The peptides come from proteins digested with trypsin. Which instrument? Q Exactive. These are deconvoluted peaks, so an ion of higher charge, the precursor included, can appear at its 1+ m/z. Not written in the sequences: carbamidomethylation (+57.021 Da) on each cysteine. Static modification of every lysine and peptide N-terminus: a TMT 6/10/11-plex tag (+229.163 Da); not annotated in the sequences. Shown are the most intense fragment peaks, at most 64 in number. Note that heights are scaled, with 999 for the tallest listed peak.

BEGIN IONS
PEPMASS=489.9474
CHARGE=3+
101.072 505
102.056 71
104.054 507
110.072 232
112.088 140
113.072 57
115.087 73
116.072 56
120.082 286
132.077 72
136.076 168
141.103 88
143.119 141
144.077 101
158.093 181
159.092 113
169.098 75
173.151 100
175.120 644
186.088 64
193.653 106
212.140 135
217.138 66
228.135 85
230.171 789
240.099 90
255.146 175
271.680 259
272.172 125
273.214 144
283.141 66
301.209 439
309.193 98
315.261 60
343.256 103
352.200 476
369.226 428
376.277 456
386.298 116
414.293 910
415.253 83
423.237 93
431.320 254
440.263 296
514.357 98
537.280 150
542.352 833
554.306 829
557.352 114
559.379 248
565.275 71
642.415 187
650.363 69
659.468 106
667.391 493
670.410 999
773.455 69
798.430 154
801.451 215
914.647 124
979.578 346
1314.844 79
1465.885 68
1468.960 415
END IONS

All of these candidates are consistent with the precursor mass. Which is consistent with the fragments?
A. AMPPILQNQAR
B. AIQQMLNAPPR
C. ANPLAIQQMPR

Answer B: AIQQMLNAPPR. Matched b and y ion counts: 2 for A, 12 for B and 4 for C.

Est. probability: 99%
Peak identities:
ion	m/z
imm Q	101.07
imm M	104.05
imm R-NH3	112.09
int AP-CO	141.10
y1-NH3	158.09
int AP	169.10
y1	175.12
int NA	186.09
int LN	228.14
tag ion	230.17
y2-NH3	255.15
y2	272.17
a1	273.21
int NAP	283.14
b1	301.21
y3-NH3	352.20
y3	369.23
a2	386.30
b2	414.29
y4-NH3	423.24
y4	440.26
a3	514.36
y5-NH3	537.28
b3	542.35
y5	554.31
a4	642.42
y6-NH3	650.36
y6	667.39
b4	670.41
a5	773.46
y7	798.43
b5	801.45